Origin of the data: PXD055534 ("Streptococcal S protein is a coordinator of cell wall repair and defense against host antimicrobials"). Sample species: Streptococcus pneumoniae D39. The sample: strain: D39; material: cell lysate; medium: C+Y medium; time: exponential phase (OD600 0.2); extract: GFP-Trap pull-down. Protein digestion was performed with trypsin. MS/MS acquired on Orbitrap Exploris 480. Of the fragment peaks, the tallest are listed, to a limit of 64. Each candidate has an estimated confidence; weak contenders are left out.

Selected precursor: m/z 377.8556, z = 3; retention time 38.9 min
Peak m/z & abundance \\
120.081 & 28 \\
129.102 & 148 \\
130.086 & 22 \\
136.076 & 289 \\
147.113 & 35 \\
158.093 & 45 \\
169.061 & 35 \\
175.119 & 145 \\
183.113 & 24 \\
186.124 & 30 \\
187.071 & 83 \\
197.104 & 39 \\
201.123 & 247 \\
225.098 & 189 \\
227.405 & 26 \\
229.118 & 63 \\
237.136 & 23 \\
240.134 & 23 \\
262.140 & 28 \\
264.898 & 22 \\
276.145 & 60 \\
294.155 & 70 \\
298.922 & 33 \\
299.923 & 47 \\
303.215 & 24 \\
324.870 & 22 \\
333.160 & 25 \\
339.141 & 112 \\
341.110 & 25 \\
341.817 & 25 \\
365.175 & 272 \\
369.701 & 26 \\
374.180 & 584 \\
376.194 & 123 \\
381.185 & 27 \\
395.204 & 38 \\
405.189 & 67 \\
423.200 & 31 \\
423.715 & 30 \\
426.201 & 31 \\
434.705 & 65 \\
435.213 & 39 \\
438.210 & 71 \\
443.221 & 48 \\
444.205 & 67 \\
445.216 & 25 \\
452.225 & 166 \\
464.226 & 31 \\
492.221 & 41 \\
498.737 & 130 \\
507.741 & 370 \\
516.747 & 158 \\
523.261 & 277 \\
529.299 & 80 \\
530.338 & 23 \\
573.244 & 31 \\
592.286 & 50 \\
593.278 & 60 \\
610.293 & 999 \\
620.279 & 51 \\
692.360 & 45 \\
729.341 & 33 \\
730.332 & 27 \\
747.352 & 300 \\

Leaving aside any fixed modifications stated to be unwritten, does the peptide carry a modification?
Nope.

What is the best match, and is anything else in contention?
1. VEGVHSFSNR [99%]

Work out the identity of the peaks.
y5 = 610.293 | y6^2 = 374.180 | y9-18^2 = 507.741 | y6 = 747.352 | y4 = 523.261 | y6-18^2 = 365.175 | a2 = 201.123 | int HS = 225.098 | y8^2 = 452.225 | y9^2 = 516.747 | y1 = 175.119 | y3 = 376.194 | int EG = 187.071 | int GVH = 294.155 | b2 = 229.118 | y5-18 = 592.286 | y8-18^2 = 443.221 | y1-17 = 158.093 | int HS-28 = 197.104 | int EG-18 = 169.061 | y6-18 = 729.341 | int EGVH = 423.200 | y7^2 = 423.715 | imm(F) = 120.081 | y6-17 = 730.332 | int GVHS = 381.185 | int VH = 237.136